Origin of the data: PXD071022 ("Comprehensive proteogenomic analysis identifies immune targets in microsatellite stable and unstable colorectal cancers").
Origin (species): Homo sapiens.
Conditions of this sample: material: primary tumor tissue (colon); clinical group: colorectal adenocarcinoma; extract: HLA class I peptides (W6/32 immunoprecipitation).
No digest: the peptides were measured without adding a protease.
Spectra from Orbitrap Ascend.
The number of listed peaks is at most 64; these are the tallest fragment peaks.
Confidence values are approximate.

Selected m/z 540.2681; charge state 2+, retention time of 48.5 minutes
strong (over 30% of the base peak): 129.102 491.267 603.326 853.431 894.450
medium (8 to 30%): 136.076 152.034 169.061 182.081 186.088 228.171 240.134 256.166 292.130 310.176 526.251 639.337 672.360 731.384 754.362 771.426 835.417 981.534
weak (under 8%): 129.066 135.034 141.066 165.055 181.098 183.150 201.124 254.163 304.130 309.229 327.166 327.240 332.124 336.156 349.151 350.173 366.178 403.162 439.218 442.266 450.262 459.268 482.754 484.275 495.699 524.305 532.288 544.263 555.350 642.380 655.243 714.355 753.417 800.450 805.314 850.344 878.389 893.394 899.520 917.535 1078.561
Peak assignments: y3 +PSF (350.173); y5 +PR (603.326); y6 +Q (731.384); y7 +Y (894.450); b2 +GQ (186.088); b3 +Y (349.151); y6-NH3 (714.355); y7-NH3^2 (439.218); b2-NH3 (169.061); b3-NH3 (332.124); immonium Y (136.076)
Possible identities:
  GQYQPRPSF - 0.99
Chemical formula: C49H70N14O14 | Matched intensity: 28% | Bonds covered: 4 of 8 | Protein: Protocadherin-18 (PCDH18, Q9HCL0) | Order not shown by the fragments: G1-Q2, P5-R6, P7-F9
Apparently also in the isolation window: VKVDLSEKY (2+), giving y1 (182.081); b2 (228.171); y2 (310.176); b3 (327.240); b4 (442.266); y4 (526.251); b5 (555.350); y5 (639.337); b6 (642.380); y6 (754.362); b7 (771.426); y7 (853.431); b8 (899.520)